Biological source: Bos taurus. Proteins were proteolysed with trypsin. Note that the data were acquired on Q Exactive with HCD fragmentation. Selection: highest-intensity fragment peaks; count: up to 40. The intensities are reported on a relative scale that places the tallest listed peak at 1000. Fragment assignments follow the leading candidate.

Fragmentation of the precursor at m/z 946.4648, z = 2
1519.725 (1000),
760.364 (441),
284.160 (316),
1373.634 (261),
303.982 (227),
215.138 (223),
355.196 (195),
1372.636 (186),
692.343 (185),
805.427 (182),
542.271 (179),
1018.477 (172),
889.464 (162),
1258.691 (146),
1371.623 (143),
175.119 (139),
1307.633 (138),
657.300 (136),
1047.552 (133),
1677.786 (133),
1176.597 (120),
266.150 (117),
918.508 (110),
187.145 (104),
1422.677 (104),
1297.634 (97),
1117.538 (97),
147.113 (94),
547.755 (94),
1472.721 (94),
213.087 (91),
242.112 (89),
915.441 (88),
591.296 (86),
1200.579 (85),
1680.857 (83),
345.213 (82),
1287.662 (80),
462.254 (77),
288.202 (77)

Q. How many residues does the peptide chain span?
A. The peptide has 17 residues.

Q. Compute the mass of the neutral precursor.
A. (m/z − 1.00728) × 2 = 1890.915 Da.

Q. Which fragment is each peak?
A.
ion	m/z
y1 +K	147.113
y4 +SEV	462.254
y5 +E	591.296
y6 +T	692.343
y7 +L	805.427
y8 +I	918.508
y9 +E	1047.552
y10 +E	1176.597
y11 +M	1307.633
y12 +D	1422.677
y13 +P	1519.725
y13++	760.364
y15 +SA	1677.786
b2 +IT	215.138
b11	1200.579
b3-H2O	284.160
b4-H2O	355.196
a2	187.145
internal-PD	213.087

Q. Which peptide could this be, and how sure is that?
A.
- ITSAPDMEEILTESEVK (0.99)

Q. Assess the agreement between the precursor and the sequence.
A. By calculation the m/z is 946.4639, which means an error of +1.0 ppm.

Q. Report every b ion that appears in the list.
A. b2 and b11.